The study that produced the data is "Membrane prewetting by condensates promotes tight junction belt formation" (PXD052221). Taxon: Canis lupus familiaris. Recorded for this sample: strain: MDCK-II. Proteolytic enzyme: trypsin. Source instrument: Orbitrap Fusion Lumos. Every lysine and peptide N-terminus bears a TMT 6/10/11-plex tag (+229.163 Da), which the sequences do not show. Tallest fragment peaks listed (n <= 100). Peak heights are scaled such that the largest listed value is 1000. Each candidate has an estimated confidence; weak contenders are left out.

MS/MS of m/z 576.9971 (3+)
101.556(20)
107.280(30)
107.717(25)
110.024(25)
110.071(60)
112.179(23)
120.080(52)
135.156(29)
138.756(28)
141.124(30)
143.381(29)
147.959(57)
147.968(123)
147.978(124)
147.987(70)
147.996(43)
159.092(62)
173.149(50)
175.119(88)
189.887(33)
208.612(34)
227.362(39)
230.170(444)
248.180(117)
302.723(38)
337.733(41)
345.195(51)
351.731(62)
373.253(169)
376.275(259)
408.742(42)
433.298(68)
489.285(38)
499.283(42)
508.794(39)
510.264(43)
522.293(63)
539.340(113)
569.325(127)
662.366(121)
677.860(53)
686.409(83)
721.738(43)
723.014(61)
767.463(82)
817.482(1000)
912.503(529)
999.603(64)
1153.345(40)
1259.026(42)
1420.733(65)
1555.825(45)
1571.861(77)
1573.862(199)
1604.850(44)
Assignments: 120.080 imm. F, 230.170 intact tag, 345.195 b1, 351.731 b2++, 376.275 y1, 522.293 b5++, 539.340 y2, 686.409 y3, 817.482 b3, 912.503 y5
Best match: DKDPEFYK, probability 0.99
Mods: only the fixed ones
Calculated mass: 1727.9703 Da
Matched intensity: 49%
Source protein: NOC2 like nucleolar associated transcriptional repressor (NOC2L, A0A8C0RVQ9)
Position in protein: 78-85
Species: Canis lupus